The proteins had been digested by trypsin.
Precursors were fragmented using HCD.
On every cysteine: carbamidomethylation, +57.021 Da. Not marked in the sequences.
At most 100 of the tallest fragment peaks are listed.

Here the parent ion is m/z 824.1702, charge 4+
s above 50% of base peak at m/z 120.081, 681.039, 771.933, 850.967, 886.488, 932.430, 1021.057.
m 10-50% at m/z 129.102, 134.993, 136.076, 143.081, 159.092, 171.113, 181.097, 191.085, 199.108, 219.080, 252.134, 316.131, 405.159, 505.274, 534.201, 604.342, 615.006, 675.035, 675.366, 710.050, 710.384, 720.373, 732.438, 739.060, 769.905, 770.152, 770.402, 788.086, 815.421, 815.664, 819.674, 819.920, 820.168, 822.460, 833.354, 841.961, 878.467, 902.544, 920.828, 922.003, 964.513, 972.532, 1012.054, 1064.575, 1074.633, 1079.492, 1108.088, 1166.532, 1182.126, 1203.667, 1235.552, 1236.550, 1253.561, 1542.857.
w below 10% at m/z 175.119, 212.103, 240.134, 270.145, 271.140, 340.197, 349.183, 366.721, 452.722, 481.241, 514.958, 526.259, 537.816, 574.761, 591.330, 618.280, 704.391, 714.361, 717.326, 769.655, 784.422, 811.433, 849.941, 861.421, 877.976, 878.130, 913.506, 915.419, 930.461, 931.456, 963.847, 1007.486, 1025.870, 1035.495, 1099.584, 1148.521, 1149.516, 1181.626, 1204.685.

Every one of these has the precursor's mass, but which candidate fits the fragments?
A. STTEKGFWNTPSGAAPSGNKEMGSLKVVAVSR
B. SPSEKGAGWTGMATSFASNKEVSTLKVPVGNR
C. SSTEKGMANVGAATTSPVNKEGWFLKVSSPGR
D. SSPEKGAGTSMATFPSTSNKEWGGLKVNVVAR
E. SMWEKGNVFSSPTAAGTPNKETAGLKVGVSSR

E.

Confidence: firm, 99%
Peak annotations: y1 (175.119) | y3 (349.183) | y5 (505.274) | y6 (604.342) | y7 (732.438) | y7++ (366.721) | y9 (902.544) | y11 (1074.633) | y11++ (537.816) | y12 (1203.667) | y15 (1542.857) | y15++ (771.933) | y15+++ (514.958) | y16++ (822.460) | y17++ (850.967) | y18++ (886.488) | y18+++ (591.330) | y19++ (922.003) | y19+++ (615.006) | y20++ (972.532) | y21++ (1021.057) | y21+++ (681.039) | y22++ (1064.575) | y22+++ (710.050) | y23++ (1108.088) | y23+++ (739.060) | y24++ (1181.626) | y24+++ (788.086) | y27+++ (878.130) | y28+++ (920.828) | y29+++ (963.847) | y30+++ (1025.870) | y30++++ (769.655) | b2 (219.080) | b3 (405.159) | b4 (534.201) | b7 (833.354) | b8 (932.430) | b9 (1079.492) | b10 (1166.532) | b11 (1253.561) | b27+++ (930.461) | y17-H2O++ (841.961) | y18-NH3++ (877.976) | y21-H2O++ (1012.054) | y23-NH3++ (1099.584) | b10-H2O (1148.521) | b10-NH3 (1149.516) | b10-H2O++ (574.761) | b11-H2O (1235.552) | b11-NH3 (1236.550) | b11-H2O++ (618.280) | b13-H2O++ (717.326) | a2 (191.085) | precursor-H2O++++ (819.674) | precursor-NH3++++ (819.920) | int. AA (143.081) | int. GL (171.113) | int. PT-H2O (181.097) | int. PT (199.108) | int. PN (212.103) | int. PTA-H2O (252.134) | int. PTA (270.145) | int. GNV (271.140) | int. WE (316.131) | int. PNK (340.197) | Imm-F (120.081) | Imm-W (159.092) | y22+++ M+1 (710.384) | y30++++ M+1 (769.905) | y30++++ M+2 (770.152) | y30++++ M+3 (770.402) | precursor-NH3++++ M+1 (820.168) | y27+++ M+1 (878.467) | y24++ M+1 (1182.126)